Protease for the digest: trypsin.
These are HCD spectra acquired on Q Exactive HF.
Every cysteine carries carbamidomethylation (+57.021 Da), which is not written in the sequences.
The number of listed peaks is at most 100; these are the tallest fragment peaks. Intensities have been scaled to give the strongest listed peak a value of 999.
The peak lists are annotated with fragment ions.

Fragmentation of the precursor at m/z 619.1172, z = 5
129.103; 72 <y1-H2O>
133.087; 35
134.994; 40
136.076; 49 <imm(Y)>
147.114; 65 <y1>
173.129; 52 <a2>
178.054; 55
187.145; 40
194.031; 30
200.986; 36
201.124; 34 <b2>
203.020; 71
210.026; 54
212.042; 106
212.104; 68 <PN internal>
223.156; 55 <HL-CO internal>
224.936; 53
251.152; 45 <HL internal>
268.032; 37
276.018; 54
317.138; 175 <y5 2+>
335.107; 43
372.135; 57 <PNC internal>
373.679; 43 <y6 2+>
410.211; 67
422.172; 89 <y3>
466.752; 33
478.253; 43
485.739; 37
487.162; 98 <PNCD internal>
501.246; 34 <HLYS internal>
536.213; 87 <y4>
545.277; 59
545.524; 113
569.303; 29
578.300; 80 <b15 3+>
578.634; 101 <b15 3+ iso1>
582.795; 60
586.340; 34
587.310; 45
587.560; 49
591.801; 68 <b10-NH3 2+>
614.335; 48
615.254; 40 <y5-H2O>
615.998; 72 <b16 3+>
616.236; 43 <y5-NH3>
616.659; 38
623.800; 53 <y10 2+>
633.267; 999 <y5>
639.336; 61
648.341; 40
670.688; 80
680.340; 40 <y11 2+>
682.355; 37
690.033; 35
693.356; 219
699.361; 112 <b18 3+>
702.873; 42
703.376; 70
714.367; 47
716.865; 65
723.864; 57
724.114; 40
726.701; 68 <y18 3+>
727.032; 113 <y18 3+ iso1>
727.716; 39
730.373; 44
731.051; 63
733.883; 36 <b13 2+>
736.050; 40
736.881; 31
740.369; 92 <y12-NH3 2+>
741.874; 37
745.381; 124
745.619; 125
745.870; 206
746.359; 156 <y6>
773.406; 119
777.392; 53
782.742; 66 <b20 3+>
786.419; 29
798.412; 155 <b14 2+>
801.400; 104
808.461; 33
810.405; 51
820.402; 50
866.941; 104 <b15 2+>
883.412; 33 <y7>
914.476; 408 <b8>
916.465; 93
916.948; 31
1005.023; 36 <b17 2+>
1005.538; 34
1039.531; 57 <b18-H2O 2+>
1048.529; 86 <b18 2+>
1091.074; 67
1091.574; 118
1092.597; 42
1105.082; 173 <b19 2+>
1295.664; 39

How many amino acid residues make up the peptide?
26 amino acid residues.

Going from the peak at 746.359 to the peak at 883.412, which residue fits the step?
The difference is 137.053, which corresponds to histidine (H), residue mass 137.059.

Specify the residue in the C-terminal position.
The residue is lysine (K).

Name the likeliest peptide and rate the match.
ISTMRLPDERGPLEHLYSLHIPNCDK
Probability correct: 0.99

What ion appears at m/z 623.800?
Peak at m/z 623.800, assigned y10 2+: the last 10 residues (YSLHIPNCDK), charge 2+.

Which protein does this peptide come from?
Insulin-like growth factor-binding protein 2 (IGFBP2, P18065), residues 238 to 263.

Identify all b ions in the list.
b2, b8, b13, b14, b15, b16, b17, b18, b19 and b20.

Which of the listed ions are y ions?
y1, y3, y4, y5, y6, y7, y10, y11 and y18.